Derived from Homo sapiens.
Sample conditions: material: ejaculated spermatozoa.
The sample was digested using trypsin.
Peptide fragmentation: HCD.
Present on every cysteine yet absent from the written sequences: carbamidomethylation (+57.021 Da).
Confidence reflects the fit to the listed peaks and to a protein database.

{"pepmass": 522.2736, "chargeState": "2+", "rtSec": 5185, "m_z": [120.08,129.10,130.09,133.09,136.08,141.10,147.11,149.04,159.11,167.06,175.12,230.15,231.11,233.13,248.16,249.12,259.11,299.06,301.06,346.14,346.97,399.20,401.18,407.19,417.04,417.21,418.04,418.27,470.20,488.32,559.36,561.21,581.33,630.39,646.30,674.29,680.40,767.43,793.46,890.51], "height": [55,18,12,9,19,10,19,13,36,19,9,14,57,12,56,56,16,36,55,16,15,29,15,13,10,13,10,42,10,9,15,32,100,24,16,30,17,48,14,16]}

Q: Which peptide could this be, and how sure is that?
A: {"EFSVYGITK": 0.99}

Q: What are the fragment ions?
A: imm. F at 120.08, y1-H2O at 129.10, y1-NH3 at 130.09, imm. Y at 136.08, y1 at 147.11, y2-H2O at 230.15, y2 at 248.16, a2 at 249.12, b2-H2O at 259.11, b3-H2O at 346.14, int SVYG at 407.19, y4 at 418.27, y5 at 581.33, y6 at 680.40, y7 at 767.43

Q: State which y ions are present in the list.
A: y1, y2, y4, y5, y6 and y7.